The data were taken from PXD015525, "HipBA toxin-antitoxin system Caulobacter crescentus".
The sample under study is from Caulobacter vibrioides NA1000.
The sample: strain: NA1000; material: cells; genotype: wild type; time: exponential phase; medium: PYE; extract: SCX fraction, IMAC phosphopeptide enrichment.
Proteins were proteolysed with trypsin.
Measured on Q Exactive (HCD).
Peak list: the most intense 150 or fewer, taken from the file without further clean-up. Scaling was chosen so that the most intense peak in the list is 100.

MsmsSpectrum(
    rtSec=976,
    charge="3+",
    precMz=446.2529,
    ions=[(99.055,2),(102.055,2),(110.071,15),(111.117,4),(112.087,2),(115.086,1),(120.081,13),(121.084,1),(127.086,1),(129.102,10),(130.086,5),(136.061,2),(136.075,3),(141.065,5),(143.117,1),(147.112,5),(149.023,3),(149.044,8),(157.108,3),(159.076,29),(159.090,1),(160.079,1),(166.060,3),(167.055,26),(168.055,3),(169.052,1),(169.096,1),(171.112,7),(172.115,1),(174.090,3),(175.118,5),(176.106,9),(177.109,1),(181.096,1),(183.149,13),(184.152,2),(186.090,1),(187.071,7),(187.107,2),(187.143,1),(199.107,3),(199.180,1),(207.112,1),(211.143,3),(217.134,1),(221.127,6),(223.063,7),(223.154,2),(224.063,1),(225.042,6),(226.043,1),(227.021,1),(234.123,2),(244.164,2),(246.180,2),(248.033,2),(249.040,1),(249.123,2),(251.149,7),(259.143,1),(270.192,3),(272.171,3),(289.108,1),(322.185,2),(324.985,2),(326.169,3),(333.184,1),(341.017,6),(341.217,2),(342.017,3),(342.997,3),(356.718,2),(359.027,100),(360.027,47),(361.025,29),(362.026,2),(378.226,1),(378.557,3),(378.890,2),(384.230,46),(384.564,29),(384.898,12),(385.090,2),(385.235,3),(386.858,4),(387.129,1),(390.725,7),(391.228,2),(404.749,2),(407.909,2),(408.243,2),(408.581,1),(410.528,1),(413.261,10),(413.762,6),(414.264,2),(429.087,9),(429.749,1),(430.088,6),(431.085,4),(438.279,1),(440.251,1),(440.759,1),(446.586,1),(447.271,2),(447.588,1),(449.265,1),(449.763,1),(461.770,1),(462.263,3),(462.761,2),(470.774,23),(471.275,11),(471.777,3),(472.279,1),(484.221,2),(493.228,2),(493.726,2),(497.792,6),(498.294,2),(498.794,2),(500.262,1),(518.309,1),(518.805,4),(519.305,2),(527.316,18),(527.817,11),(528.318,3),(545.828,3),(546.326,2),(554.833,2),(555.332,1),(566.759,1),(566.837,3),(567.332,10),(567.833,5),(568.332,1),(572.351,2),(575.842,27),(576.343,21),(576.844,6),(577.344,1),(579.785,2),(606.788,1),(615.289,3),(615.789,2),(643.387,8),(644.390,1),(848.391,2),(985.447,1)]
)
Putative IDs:
#1 DAPIDLAGRRPR | 99%
Modifications: none
Chemical formula: C56H97N21O17
Calculated monoisotopic mass: 1335.7371 Da
Cleavages seen: 8 of 11
Protein match: protein O-GlcNAc transferase (CCNA_01164, A0A0H3C799)
Residues the ladder does not order: A7-R10
Labelled peaks:
- y1, 175.118
- y2, 272.171
- y6++, 356.718
- y7++, 413.261
- y8++, 470.774
- y9++, 527.316
- y10++, 575.842
- y10+++, 384.230
- y11+++, 407.909
- b2, 187.071
- y1-H2O, 157.108
- y7-NH3++, 404.749
- y8-H2O++, 461.770
- y8-NH3++, 462.263
- y9-H2O++, 518.309
- y9-NH3++, 518.805
- y10-H2O++, 566.837
- y10-NH3++, 567.332
- a2, 159.076
- prec-H2O+++, 440.251
- int(PID), 326.169
- immonium R-NH3, 112.087
- a2 isotope, 160.079
- y10+++ isotope, 384.564
- y10+++ 2nd isotope, 384.898
- y10+++ 3rd isotope, 385.235
- y11+++ isotope, 408.243
- y11+++ 2nd isotope, 408.581
- y7++ isotope, 413.762
- y7++ 2nd isotope, 414.264
- y8-NH3++ isotope, 462.761
- y8++ isotope, 471.275
- y8++ 2nd isotope, 471.777
- y8++ 3rd isotope, 472.279
- y9-NH3++ isotope, 519.305
- y9++ isotope, 527.817
- y9++ 2nd isotope, 528.318
- y10-NH3++ isotope, 567.833
- y10-NH3++ 2nd isotope, 568.332
- y10++ isotope, 576.343
- y10++ 2nd isotope, 576.844
- y10++ 3rd isotope, 577.344